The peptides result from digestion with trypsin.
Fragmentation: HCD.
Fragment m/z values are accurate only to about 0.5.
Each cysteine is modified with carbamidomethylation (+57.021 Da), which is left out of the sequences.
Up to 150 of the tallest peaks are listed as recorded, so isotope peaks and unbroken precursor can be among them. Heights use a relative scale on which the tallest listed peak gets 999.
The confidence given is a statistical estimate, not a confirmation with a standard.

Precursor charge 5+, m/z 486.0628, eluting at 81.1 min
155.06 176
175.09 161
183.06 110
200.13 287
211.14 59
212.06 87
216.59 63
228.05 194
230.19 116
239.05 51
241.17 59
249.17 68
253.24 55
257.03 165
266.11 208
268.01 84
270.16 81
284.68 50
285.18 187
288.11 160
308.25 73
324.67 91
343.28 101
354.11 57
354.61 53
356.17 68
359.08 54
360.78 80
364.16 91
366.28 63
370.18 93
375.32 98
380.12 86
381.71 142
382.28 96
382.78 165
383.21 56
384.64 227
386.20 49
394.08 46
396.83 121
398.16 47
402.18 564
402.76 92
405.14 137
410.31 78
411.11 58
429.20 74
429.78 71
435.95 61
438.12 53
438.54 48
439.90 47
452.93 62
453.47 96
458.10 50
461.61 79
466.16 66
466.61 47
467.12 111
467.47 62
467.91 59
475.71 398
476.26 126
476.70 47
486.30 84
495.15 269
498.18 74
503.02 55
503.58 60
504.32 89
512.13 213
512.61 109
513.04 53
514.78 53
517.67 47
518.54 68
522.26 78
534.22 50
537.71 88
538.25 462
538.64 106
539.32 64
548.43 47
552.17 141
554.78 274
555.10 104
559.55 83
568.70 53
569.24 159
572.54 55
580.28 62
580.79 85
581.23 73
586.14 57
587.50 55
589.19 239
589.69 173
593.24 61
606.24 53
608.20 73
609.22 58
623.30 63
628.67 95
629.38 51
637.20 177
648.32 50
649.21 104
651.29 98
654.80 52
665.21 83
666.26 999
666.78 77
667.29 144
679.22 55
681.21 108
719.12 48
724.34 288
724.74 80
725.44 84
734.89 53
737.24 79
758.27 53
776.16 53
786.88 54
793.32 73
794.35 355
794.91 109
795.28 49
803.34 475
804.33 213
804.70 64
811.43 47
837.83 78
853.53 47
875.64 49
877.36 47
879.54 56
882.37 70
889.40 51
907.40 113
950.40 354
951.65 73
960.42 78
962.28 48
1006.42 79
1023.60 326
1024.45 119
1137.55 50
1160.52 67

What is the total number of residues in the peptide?
It contains 20 residues.

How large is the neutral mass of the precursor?
The m/z less the proton mass (1.00728), all multiplied by 5, is 2425.278 Da.

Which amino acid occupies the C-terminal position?
Arginine, written R.

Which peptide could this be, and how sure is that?
TKLEDHLEGIINIFHQYSIR
Confidence: 99%
Alternatives: n/a

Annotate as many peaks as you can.
666.26 y5; 402.18 y6(2+); 803.34 y6; 538.25 y4; 475.71 y7(2+); 950.40 y7; 1023.60 b9; 724.34 b6; 804.33 y6 M+1; 175.09 y1; 288.11 y2; 569.24 b5-H2O or b10(2+); 1024.45 b9 M+1; 230.19 b2; 343.28 b3; 375.32 y3; 212.06 b2-H2O; 270.16 y2-H2O; 1006.42 b9-NH3; 648.32 y5-H2O

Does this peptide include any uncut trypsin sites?
No cut occurred after K2, so the count is 1.

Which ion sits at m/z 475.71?
For m/z 475.71, the assignment is y7(2+): the last 7 residues (FHQYSIR), charge 2+.

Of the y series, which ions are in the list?
y1, y2, y3, y4, y5, y6 and y7.

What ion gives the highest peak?
m/z 666.26 is due to y5, that is, the last 5 residues (QYSIR), charge 1+.